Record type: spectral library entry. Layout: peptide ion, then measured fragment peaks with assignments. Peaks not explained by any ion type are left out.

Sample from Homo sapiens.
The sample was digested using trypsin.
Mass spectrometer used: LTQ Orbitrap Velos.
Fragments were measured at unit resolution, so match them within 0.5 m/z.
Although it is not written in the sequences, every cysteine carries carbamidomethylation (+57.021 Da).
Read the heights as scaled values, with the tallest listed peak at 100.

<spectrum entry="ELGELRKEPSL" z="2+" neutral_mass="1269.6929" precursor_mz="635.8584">
<mz_array>316.24 421.85 514.89 571.43 626.92 808.48 826.57 842.37 937.41 1028.53</mz_array>
<intensity_array>5 3 4 12 100 3 5 4 7 2</intensity_array>
<label>"y3" "y7++" "y9++" "y10++" "precursor-H2O++" "b7-H2O" "b7" "y7" "b8-H2O" "y9"</label>
</spectrum>
Confidence: 99%

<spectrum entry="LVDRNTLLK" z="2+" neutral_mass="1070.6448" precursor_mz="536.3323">
<mz_array>185.14 213.17 260.22 328.16 372.98 430.43 527.56 598.34 699.29 744.56 784.35 794.41 812.37 813.41 859.45 860.45 907.44 925.38 926.47</mz_array>
<intensity_array>3 2 8 2 19 9 44 6 11 9 9 3 67 11 15 3 2 100 25</intensity_array>
<label>"a2" "b2" "y2" "b3" "y3 or y6++" "y7++" "precursor-H2O++" "b5" "b6" "y6" "a7" "b7-H2O" "b7" "b7 isotope" "y7" "y7 isotope" "b8-H2O" "b8" "b8 isotope"</label>
</spectrum>
Confidence: 99%

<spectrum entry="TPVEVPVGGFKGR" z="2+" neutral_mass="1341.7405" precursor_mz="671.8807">
<mz_array>280.11 298.26 399.33 427.20 498.25 508.37 526.30 621.24 662.93 720.35 817.38 916.47 917.49 1027.61 1045.62 1144.59</mz_array>
<intensity_array>3 3 6 11 8 9 15 9 35 2 100 13 3 2 8 2</intensity_array>
<label>"b3-H2O" "b3" "a4" "b4" "a5" "b5-H2O" "b5" "y6" "precursor-H2O++" "y7" "y8" "y9" "y9 isotope" "y10-H2O" "y10" "y11"</label>
</spectrum>
Confidence: 99%

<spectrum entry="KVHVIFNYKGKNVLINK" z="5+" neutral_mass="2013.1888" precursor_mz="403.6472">
<mz_array>120.23 129.04 136.00 261.13 348.20 365.27 374.21 375.05 393.18 431.23 443.29 479.96 487.47 488.30 517.76 550.81 646.06 719.89</mz_array>
<intensity_array>6 11 5 4 29 20 100 6 49 11 28 97 16 4 90 10 9 15</intensity_array>
<label>"Imm-F" "y1-H2O" "Imm-Y" "y2" "b3-NH3" "b3" "y3" "y3 isotope" "y10+++" "y11+++" "y8++" "y12+++" "y4" "y4 isotope" "y13+++" "y14+++" "y11++" "y12++"</label>
</spectrum>
Confidence: 99%